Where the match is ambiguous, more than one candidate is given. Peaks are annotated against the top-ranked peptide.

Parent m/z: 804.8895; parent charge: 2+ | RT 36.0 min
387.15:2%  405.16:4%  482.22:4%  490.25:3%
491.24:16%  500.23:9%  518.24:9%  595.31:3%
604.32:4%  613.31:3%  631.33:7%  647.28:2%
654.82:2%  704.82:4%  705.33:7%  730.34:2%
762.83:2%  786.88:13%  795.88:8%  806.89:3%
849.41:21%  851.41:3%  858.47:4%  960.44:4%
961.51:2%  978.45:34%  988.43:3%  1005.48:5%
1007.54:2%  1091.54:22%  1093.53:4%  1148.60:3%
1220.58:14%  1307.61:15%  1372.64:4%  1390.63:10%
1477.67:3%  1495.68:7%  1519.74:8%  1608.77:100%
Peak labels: parent+ 1608.77, y9+ 978.45, y10+ 1091.54, y8+ 849.41, y5+ 491.24, y12+ 1307.61, y11+ 1220.58, y13-H2O+ 1390.63, b5-H2O+ 500.23, b5+ 518.24, parent-H2O++ 795.88, y14+ 1495.68, b6+ 631.33, y13++ 13C 705.33, y6+ 604.32, y9-H2O+ 960.44, y13++ 704.82, y14-H2O+ 1477.67, b6-H2O+ 613.31, b9-NH3+ 988.43, a5+ 490.25
Peptide call: LSTSEIENMISDAAK (secure, 99%)
Chemical formula: C66H113N17O27S
Monoisotopic mass: 1607.7713 Da
Mass error: -4.2 ppm
Matched intensity: 81%
Bonds covered: 9 of 14
Source protein: non-chaperonin molecular chaperone ATPase (PDIGIT_LOCUS2044, A0A9W4U319)
Measured neutral mass: 1607.764 Da
Order not shown by the fragments: N8-M9, S11-K15

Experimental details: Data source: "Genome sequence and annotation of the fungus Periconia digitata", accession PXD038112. Species sampled: Periconia digitata. Sample conditions: strain: Y3 (CNCM I-4278); material: mycelium. Digestion: trypsin. Source instrument: timsTOF Pro.